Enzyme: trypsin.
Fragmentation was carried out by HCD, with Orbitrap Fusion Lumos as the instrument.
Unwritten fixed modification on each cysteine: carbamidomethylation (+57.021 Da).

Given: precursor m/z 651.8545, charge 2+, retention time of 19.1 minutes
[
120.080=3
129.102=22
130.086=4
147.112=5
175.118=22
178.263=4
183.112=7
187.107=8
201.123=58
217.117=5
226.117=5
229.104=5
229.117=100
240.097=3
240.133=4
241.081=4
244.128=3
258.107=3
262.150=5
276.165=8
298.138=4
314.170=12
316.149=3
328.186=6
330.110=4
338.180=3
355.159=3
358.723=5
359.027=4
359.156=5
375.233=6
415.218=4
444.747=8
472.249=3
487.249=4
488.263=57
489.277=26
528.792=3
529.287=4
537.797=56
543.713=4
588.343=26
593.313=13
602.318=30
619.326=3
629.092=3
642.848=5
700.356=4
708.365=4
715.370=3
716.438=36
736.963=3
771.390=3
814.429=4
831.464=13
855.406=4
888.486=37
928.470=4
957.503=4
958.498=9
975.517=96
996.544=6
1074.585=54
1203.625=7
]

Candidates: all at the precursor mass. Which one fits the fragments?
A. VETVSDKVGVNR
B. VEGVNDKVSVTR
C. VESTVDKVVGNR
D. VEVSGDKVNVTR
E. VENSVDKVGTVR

It's D: VEVSGDKVNVTR.

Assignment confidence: 99%
Peak assignments: [(175.12, "y1"), (187.11, "VS internal"), (201.12, "a2"), (229.12, "b2"), (244.13, "DK internal"), (276.17, "y2"), (298.14, "EVS-H2O internal"), (316.15, "EVS internal"), (328.19, "b3"), (358.72, "y6++"), (359.16, "VSGD internal"), (375.23, "y3"), (415.22, "b4"), (444.75, "y8++"), (488.26, "y9++"), (489.28, "y4"), (528.79, "y10-H2O++"), (529.29, "y10-NH3++"), (537.80, "y10++"), (588.34, "y5"), (593.31, "y11-H2O++"), (602.32, "y11++"), (642.85, "precursor-H2O++"), (716.44, "y6"), (814.43, "b8"), (831.46, "y7"), (888.49, "y8"), (928.47, "b9"), (957.50, "y9-H2O"), (958.50, "y9-NH3"), (975.52, "y9"), (1074.59, "y10"), (1203.63, "y11")]